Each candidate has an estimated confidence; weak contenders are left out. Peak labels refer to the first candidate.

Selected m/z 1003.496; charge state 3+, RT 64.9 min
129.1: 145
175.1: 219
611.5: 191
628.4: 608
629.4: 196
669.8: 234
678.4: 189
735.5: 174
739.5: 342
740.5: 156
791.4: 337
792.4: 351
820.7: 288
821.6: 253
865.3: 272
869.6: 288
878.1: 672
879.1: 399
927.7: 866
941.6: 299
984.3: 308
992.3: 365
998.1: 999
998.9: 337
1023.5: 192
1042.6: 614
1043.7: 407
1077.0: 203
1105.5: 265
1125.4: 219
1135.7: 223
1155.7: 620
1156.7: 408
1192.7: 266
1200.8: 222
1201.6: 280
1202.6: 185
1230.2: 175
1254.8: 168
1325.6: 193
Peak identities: -
Possible sequences: no peptide assigned

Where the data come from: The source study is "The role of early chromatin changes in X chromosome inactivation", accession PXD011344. The sample was prepared from Mus musculus. Recorded for this sample: strain: TX1072 female embryonic stem cell line or derived clone; material: embryonic stem cell nuclear extract; extract: anti-FLAG immunoprecipitation, on-bead digest. Digestion was done with trypsin. Note that the data were acquired on Orbitrap Fusion with HCD fragmentation. Fragment m/z values are accurate only to about 0.5.